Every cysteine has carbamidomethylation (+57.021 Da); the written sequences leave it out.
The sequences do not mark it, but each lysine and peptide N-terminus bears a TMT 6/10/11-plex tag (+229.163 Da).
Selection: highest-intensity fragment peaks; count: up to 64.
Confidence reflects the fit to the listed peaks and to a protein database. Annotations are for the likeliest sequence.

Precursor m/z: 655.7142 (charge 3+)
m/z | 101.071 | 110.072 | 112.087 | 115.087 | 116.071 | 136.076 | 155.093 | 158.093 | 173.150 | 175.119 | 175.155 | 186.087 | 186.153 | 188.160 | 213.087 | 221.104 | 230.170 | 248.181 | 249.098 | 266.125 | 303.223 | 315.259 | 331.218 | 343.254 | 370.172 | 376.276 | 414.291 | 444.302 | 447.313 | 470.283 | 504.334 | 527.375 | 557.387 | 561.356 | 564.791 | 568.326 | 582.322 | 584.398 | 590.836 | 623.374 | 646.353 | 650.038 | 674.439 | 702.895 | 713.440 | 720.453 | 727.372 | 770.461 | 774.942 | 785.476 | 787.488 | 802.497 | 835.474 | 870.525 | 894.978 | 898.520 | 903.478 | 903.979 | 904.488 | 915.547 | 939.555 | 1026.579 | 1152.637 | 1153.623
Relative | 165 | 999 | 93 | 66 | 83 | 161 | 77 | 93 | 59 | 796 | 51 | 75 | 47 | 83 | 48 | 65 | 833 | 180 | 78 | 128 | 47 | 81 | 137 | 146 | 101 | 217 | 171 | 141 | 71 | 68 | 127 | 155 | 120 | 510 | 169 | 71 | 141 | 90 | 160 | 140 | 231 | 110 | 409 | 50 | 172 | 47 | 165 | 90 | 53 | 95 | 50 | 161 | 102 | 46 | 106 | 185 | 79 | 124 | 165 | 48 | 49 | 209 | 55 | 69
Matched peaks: 376.276 (y1 +K), 447.313 (y2 +A), 504.334 (y3 +G), 561.356 (y4 +G), 674.439 (y5 +L), 802.497 (y6 +Q), 939.555 (y7 +H), 470.283 (y7^2), 343.254 (b1 +L), 414.291 (b2 +A), 527.375 (b3 +I), 584.398 (b4 +G), 713.440 (b5 +E), 770.461 (b6 +G), 898.520 (b7 +Q), 1026.579 (b8 +Q), 582.322 (b9^2 +H), 646.353 (b10^2 +Q), 702.895 (b11^2 +L), 785.476 (y6-NH3), 315.259 (a1), 870.525 (a7), 650.038 (precursor-NH3^3), 158.093 (int. GQ-CO), 186.087 (int. GQ), 266.125 (int. QH), 101.071 (Q immonium), 110.072 (H immonium), 230.170 (tag ion)
Candidates, best first:
1. LAIGEGQQHQLGGAK (confident)
Error: -0.1 ppm
Bond coverage: 14 of 14
Source protein: Fibrinogen gamma-B chain (FGG, P12799)
Species: Bos taurus
Residues whose order the peaks leave open: none

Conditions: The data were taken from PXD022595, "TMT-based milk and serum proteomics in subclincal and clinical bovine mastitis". The specimen is from Bos taurus. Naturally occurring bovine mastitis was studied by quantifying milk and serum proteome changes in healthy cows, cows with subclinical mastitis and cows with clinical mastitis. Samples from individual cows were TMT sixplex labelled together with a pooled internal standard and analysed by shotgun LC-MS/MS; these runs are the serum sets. Experimental condition: material: serum. Digestion was done with trypsin. The mass spectrometer was Q Exactive.